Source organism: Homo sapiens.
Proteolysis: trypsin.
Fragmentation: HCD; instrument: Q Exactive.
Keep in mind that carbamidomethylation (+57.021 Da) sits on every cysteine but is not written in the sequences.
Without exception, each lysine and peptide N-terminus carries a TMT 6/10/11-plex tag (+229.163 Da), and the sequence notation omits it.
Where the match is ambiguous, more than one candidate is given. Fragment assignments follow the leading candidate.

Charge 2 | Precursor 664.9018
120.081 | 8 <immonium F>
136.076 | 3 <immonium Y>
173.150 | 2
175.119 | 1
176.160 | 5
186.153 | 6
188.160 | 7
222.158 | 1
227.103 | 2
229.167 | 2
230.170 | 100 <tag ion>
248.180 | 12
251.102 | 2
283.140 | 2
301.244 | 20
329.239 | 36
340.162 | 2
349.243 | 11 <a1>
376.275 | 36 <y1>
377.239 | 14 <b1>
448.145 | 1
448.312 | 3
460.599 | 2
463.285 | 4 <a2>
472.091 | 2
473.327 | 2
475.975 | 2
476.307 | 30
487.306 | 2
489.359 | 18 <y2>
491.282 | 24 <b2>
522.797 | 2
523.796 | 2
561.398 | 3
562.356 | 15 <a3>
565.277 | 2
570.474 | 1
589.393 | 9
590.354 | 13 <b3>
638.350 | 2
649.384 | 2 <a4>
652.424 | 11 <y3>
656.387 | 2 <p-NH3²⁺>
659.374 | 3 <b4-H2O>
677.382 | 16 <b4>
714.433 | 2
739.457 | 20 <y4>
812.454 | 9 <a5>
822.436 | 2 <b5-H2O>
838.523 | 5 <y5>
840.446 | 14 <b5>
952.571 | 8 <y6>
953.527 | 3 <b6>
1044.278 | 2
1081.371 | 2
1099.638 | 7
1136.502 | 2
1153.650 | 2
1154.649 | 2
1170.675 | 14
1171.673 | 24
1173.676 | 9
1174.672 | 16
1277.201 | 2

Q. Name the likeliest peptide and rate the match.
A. FNVSYLK
Confidence: confident